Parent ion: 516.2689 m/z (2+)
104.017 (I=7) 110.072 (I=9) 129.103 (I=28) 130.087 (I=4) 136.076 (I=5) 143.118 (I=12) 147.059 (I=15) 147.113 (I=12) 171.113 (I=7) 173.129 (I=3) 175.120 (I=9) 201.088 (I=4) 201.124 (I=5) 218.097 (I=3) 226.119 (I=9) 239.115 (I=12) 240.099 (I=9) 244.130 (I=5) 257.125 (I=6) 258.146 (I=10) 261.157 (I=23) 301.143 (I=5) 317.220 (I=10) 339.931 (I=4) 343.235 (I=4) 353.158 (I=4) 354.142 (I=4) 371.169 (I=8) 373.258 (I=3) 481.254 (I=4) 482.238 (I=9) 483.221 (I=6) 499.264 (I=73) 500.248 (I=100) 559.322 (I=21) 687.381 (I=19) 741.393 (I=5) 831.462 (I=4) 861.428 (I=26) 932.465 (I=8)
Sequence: VAC(pam)QGEVVR
How sure: strong
Mods: propionamide on C3
Elemental formula: C42H74N14O14S
Theoretical neutral mass: 1030.5230 Da
Share of listed intensity explained: 20%
Bonds covered: 6 of 8
Species: Mus musculus
Measured neutral mass: 1030.523 Da
Fragment ions:
143.118  a2+
171.113  b2+
175.120  y1+
373.258  y3+
559.322  y5+
687.381  y6+
861.428  y7+
932.465  y8+

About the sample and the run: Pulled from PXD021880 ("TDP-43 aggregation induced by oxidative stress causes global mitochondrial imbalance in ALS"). Sample organism: Mus musculus. The enzyme used for digestion was trypsin. For these measurements the instrument was Q Exactive HF. These are deconvoluted peaks, so an ion of higher charge, the precursor included, can appear at its 1+ m/z.